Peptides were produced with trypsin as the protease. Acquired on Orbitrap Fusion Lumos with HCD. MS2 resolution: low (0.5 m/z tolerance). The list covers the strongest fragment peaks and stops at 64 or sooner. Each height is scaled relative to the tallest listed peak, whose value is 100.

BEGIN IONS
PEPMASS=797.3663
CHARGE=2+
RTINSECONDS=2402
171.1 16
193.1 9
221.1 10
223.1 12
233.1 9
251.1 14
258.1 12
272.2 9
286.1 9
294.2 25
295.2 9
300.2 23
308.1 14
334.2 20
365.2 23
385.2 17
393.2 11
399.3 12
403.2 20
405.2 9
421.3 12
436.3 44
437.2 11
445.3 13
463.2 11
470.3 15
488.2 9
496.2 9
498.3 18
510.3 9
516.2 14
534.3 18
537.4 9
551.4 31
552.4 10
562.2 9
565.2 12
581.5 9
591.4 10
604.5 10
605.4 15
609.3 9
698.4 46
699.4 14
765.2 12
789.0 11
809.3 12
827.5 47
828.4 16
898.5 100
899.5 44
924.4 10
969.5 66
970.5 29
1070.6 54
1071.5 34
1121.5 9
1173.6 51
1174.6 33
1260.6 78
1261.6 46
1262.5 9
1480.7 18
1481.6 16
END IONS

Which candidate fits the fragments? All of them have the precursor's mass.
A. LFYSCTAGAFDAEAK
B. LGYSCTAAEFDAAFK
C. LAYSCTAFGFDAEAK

Choice B (LGYSCTAAEFDAAFK). Looking at matched b and y ions, we get 1 for A, 15 for B and 1 for C.

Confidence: 0.99
Peak labels:
171.1  b2
294.2  y2
334.2  b3
365.2  y3
393.2  a4
403.2  b4-H2O
421.3  b4
436.3  y4
437.2  y4+i
496.2  a5
534.3  y5-NH3
551.4  y5
552.4  y5+i
698.4  y6
699.4  y6+i
827.5  y7
828.4  y7+i
898.5  y8
899.5  y8+i
969.5  y9
970.5  y9+i
1070.6  y10
1071.5  y10+i
1173.6  y11
1174.6  y11+i
1260.6  y12
1261.6  y12+i
1480.7  y14
1481.6  y14+i